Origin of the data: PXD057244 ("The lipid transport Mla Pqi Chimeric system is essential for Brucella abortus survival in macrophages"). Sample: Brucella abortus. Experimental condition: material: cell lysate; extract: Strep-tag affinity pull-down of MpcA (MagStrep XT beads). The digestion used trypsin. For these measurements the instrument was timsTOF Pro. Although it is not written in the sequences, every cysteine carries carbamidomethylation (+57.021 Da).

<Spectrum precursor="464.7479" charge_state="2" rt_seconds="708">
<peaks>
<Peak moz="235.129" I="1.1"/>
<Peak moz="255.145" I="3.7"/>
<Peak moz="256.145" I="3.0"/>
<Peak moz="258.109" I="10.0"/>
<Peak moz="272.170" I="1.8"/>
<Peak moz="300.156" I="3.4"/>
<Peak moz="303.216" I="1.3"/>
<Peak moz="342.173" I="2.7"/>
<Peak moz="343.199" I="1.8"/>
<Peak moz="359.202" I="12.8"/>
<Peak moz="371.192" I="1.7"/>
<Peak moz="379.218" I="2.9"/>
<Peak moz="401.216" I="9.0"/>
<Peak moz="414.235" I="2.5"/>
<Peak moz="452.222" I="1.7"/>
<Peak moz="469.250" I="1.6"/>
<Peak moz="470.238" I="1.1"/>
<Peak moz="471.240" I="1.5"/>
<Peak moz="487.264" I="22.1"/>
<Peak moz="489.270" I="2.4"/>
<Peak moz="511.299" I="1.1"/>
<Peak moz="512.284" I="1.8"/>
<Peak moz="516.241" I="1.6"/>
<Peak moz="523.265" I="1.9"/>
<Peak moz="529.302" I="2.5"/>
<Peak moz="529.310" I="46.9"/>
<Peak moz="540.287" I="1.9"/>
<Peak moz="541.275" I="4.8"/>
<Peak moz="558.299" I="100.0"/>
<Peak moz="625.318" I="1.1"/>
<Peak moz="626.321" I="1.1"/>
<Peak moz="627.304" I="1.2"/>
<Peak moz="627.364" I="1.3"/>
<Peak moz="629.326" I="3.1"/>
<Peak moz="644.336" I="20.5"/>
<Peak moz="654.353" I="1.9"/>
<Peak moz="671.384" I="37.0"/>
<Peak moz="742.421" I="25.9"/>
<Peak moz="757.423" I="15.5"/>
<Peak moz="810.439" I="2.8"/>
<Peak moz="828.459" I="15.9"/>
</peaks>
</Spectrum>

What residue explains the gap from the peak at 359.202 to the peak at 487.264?
Gap of 128.062 observed, consistent with residue mass 128.059 for glutamine (Q).

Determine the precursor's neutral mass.
First m/z − 1.00728, then × 2: 927.481 Da.

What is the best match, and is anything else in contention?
{"DAAIAQSPR": "99%"}

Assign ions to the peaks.
ion	m/z
y5	558.299
y6	671.384
y7	742.421
y4	487.264
y3	359.202
b3	258.109
y5-NH3	541.275
y2-NH3	255.145
y3-NH3	342.173
y6-NH3	654.353
y5-H2O	540.287
y2	272.170
a4	343.199
b4	371.192
y4-H2O	469.250
y4-NH3	470.238
y4-H2O 2+	235.129
Probable co-eluting peptide: VAIDPERK/2 at m/z 464.27, with y2 303.216, y4 529.310, b6 625.318, y5 644.336, y6 757.423, y7 828.459